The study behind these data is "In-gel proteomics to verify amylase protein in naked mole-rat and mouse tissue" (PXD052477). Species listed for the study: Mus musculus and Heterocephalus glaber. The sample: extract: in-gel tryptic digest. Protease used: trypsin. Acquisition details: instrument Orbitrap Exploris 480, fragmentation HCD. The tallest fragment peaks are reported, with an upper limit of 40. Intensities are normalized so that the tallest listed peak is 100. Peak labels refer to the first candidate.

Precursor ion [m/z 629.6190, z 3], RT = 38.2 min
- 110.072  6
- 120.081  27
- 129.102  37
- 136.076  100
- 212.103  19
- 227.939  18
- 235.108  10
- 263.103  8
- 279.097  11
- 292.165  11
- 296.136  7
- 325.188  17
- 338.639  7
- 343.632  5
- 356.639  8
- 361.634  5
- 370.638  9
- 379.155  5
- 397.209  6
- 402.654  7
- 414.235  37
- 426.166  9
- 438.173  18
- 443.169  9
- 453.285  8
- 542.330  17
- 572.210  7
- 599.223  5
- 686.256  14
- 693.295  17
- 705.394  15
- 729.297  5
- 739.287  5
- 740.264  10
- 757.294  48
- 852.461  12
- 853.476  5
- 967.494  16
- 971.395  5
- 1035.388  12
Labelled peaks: {"136.076": "immonium Y", "757.294": "b7", "414.235": "y4", "120.081": "immonium F", "212.103": "int PN", "693.295": "b7-CH4SO", "325.188": "int PNL", "542.330": "y5", "967.494": "y8", "705.394": "y6", "686.256": "b6", "1035.388": "b9", "852.461": "y7", "279.097": "int YD", "292.165": "int YK", "235.108": "int AY", "740.264": "b7-NH3", "426.166": "int YDF", "370.638": "b7-NH3²⁺", "443.169": "b4", "263.103": "int DF", "453.285": "int KPNL", "572.210": "b5", "296.136": "b3", "110.072": "immonium H", "397.209": "y4-NH3", "729.297": "a7", "379.155": "b7²⁺", "739.287": "b7-H2O", "343.632": "b6²⁺"}
Assignment: GTHM[Oxidation]ENAYDFYKPNLA (0.99)
Theoretical neutral mass: 1885.8305 Da | Precursor error: +2.5 ppm | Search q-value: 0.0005 | Measured neutral mass: 1885.835 Da